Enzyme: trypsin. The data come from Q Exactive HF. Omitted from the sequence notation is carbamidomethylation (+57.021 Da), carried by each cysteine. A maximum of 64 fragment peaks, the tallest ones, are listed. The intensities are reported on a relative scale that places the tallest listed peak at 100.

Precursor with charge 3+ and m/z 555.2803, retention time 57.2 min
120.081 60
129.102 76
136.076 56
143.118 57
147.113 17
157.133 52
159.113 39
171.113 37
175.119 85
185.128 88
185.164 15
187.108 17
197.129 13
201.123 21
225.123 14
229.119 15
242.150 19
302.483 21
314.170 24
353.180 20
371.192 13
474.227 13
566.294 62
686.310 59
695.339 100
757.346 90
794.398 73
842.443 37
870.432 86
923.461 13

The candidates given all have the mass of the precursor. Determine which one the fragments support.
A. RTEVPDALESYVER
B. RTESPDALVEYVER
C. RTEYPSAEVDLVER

Option: B; peptide: RTESPDALVEYVER. In terms of matched b and y ions, the counts are 2 for A, 8 for B and 1 for C.

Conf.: 99%
Assignments: y(1) = 175.119 | y(4) = 566.294 | y(5) = 695.339 | y(6) = 794.398 | b(4) = 474.227 | b(6) = 686.310 | b(7) = 757.346 | b(8) = 870.432 | internal-AL-28 = 157.133 | internal-AL = 185.128 | internal-VE-28 = 201.123 | internal-VE = 229.119 | immonium Y = 136.076